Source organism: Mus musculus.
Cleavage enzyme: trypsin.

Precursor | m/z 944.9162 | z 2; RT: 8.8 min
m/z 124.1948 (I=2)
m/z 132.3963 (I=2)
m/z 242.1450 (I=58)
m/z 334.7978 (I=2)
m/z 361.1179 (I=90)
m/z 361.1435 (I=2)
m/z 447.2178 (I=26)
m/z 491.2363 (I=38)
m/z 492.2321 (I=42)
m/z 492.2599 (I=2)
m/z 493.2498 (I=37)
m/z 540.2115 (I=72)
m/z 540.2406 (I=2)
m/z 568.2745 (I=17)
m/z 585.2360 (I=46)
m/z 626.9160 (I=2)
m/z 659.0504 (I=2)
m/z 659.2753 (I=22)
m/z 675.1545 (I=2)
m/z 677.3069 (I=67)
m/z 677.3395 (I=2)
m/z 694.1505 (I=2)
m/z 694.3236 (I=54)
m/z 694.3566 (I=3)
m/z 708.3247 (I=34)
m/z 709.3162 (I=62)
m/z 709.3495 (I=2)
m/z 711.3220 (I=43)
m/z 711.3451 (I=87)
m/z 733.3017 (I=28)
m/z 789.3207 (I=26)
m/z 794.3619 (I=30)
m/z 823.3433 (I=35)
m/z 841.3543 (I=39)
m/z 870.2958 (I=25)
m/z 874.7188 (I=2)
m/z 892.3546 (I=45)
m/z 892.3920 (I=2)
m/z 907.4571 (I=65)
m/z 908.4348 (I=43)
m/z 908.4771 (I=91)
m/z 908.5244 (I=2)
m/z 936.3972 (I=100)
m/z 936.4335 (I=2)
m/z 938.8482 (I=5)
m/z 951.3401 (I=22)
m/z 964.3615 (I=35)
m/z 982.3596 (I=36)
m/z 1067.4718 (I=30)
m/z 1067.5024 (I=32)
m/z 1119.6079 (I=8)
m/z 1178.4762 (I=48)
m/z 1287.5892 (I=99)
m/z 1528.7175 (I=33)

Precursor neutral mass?
Subtract 1.00728 from the m/z and multiply the result by 2: 1887.818 Da.

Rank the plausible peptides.
C[Carbamidomethyl]AELQGYC[Carbamidomethyl]PVTYQDGK [confident, 99%]

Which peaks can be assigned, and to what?
936.3972	parent-NH3²⁺
1287.5892	y11
361.1179	b3
907.4571	y8
1178.4762	b10
585.2360	b5-NH3
711.3220	y6
982.3596	b8
964.3615	b8-H2O
708.3247	y12²⁺
1528.7175	y13
1067.4718	y9
447.2178	y4
659.2753	b6

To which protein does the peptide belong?
Adenylate kinase 9 (Ak9, G3UYQ4), residues 1705 to 1720.

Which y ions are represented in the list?
y4, y6, y8, y9, y11, y12 and y13.

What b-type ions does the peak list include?
b3, b6, b8 and b10.

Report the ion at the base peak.
The annotation at m/z 936.3972 is parent-NH3²⁺, which stands for the whole peptide after loss of ammonia.